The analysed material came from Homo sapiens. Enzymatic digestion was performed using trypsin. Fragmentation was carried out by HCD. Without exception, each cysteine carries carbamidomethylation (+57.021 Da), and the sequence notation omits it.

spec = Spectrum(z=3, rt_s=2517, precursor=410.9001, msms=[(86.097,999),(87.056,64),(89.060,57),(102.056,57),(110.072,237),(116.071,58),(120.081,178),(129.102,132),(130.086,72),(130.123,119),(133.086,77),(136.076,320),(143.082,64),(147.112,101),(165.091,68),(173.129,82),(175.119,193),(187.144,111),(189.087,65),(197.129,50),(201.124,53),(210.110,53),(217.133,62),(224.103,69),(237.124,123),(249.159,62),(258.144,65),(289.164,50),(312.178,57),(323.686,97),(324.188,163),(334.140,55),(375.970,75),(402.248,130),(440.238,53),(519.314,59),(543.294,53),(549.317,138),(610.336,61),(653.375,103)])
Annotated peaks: y1 147.112, y5 653.375, b2 201.124, y1-H2O 129.102, y1-NH3 130.086, y2-NH3 258.144, a2 173.129, ST internal 189.087, imm L/I 86.097, imm H 110.072, imm Y 136.076
Call: LSTYLIQHQK [fairly high, 90%]
Modifications: none
Mass error: +1.3 ppm
Intensity explained: 48%
Protein's organism: Homo sapiens
Measured neutral mass: 1229.678 Da